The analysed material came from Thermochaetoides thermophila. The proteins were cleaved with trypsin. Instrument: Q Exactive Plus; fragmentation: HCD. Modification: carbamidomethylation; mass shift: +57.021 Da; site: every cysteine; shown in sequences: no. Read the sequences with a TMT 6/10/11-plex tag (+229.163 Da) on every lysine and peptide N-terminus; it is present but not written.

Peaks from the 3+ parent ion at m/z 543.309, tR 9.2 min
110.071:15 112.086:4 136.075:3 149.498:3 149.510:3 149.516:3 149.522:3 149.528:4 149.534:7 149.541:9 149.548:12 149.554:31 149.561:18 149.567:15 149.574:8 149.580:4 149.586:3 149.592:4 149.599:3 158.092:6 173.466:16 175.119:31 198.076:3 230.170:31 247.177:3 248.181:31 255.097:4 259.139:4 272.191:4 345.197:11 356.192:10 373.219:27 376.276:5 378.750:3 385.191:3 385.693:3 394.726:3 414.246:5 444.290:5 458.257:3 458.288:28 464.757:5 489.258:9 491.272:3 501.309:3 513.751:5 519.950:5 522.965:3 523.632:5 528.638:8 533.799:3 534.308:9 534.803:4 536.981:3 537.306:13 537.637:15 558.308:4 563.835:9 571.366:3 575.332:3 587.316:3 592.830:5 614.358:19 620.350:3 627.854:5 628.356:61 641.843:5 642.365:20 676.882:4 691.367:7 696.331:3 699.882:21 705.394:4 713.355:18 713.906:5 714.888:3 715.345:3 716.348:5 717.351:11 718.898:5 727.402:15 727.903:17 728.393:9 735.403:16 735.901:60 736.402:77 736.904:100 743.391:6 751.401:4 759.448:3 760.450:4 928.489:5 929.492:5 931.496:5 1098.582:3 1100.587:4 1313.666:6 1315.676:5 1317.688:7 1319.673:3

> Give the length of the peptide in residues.
It contains 10 residues.

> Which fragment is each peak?
112.086 [imm R-NH3] | 158.092 [y1-NH3] | 175.119 [y1] | 230.170 [cleaved tag] | 259.139 [y2-NH3] | 345.197 [b1] | 356.192 [y3-NH3] | 373.219 [y3] | 458.288 [b4++] | 537.306 [precursor-H2O+++] | 537.637 [precursor-NH3+++] | 558.308 [b3] | 563.835 [b6++] | 592.830 [y8++] | 628.356 [b7++] | 642.365 [y9++] | 676.882 [b8++] | 696.331 [y6-NH3] | 713.355 [y6] | 718.898 [b9-NH3++] | 727.402 [b9++] | 727.903 [b9++ 13C]

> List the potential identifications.
DVNKPNEPTR, probability 0.99

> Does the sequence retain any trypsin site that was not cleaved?
No site was missed.